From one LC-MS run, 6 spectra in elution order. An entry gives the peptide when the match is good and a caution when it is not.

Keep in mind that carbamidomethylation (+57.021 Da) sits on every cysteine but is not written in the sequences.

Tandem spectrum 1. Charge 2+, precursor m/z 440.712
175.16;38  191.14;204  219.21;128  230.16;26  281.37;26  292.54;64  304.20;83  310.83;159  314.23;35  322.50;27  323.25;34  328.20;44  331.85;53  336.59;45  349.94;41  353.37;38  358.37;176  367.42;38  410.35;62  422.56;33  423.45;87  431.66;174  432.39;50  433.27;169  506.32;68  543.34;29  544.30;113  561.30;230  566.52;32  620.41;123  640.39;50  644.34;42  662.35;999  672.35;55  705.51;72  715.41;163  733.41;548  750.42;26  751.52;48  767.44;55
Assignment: FATQEER
Confidence in the match: 0.95
Matched peaks:
175.16;38 [y1]  191.14;204 [a2]  219.21;128 [b2]  230.16;26 [n/a]  281.37;26 [y4^2]  292.54;64 [n/a]  304.20;83 [y2]  310.83;159 [n/a]  314.23;35 [n/a]  322.50;27 [n/a]  323.25;34 [n/a]  328.20;44 [n/a]  331.85;53 [y5^2]  336.59;45 [n/a]  349.94;41 [n/a]  353.37;38 [n/a]  358.37;176 [y6-H2O^2]  367.42;38 [y6^2]  410.35;62 [n/a]  422.56;33 [n/a]  423.45;87 [n/a]  431.66;174 [p-H2O^2]  432.39;50 [n/a]  433.27;169 [y3]  506.32;68 [n/a]  543.34;29 [y4-H2O]  544.30;113 [y4-NH3]  561.30;230 [y4]  566.52;32 [n/a]  620.41;123 [n/a]  640.39;50 [n/a]  644.34;42 [y5-H2O]  662.35;999 [y5]  672.35;55 [n/a]  705.51;72 [n/a]  715.41;163 [y6-H2O]  733.41;548 [y6]  750.42;26 [n/a]  751.52;48 [n/a]  767.44;55 [n/a]

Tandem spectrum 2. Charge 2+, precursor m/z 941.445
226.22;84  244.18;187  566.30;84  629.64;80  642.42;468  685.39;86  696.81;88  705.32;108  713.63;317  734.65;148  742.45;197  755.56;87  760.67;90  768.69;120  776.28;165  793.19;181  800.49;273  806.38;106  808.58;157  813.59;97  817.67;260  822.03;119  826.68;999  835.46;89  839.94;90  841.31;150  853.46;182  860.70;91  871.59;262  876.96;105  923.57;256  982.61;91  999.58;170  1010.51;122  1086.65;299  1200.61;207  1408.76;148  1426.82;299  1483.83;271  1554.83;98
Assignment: unassigned

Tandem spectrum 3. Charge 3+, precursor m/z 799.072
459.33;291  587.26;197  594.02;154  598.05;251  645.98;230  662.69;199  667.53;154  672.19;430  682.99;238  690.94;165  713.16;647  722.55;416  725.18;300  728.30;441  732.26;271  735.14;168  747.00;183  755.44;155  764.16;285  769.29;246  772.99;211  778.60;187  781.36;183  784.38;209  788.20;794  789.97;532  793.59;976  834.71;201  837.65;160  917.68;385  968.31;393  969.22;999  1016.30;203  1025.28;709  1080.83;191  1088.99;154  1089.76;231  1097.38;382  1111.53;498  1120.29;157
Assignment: no reliable match

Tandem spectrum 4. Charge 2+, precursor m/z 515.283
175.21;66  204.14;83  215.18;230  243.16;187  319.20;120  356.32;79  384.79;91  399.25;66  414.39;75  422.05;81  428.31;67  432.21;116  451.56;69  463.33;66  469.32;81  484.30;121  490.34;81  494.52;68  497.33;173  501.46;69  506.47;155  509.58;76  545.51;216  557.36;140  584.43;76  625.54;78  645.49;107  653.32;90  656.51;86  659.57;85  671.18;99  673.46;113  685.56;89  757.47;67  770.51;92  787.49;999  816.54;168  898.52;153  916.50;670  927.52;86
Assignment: IELDEAALR
Confidence in the match: 0.80
Close rivals: anything else (0.20)
Matched peaks:
175.21;66 [y1]  204.14;83 [n/a]  215.18;230 [a2]  243.16;187 [b2]  319.20;120 [n/a]  356.32;79 [b3]  384.79;91 [n/a]  399.25;66 [n/a]  414.39;75 [n/a]  422.05;81 [n/a]  428.31;67 [n/a]  432.21;116 [n/a]  451.56;69 [n/a]  463.33;66 [n/a]  469.32;81 [n/a]  484.30;121 [n/a]  490.34;81 [n/a]  494.52;68 [n/a]  497.33;173 [n/a]  501.46;69 [n/a]  506.47;155 [p-H2O^2]  509.58;76 [n/a]  545.51;216 [n/a]  557.36;140 [n/a]  584.43;76 [n/a]  625.54;78 [n/a]  645.49;107 [n/a]  653.32;90 [b6-H2O]  656.51;86 [n/a]  659.57;85 [n/a]  671.18;99 [b6]  673.46;113 [n/a]  685.56;89 [n/a]  757.47;67 [n/a]  770.51;92 [y7-NH3]  787.49;999 [y7]  816.54;168 [n/a]  898.52;153 [y8-H2O]  916.50;670 [y8]  927.52;86 [n/a]

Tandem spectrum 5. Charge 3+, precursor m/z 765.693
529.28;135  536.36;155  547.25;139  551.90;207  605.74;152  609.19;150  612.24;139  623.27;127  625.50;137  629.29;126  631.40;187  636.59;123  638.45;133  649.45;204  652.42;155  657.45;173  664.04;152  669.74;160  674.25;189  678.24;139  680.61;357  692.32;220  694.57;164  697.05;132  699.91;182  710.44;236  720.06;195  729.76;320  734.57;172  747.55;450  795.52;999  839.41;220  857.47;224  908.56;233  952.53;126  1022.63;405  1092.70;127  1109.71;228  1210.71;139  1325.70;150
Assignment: no reliable match

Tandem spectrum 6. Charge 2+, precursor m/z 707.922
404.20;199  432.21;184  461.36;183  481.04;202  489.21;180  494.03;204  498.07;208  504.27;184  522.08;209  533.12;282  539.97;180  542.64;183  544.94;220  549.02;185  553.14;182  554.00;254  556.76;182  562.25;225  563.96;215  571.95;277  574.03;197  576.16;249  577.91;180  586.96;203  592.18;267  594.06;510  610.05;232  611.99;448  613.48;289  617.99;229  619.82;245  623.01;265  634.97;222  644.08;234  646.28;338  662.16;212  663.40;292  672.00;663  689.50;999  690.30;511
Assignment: unidentified

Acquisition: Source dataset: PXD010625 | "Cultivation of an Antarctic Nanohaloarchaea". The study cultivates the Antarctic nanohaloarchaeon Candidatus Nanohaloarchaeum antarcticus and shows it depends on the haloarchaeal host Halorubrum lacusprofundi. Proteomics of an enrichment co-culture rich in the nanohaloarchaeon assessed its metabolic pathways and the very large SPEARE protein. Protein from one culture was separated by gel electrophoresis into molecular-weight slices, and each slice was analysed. Sample conditions: run type: fraction series; organism: Candidatus Nanohaloarchaeum antarcticus with Halorubrum lacusprofundi (enrichment co-culture); material: cells (whole cell protein extract); extract: SDS-PAGE gel slice, in-gel trypsin digest; fraction: gel slice 175-315 kDa. Cleaved with trypsin. Data were collected on Orbitrap Fusion Lumos. Fragment m/z values are accurate only to about 0.5.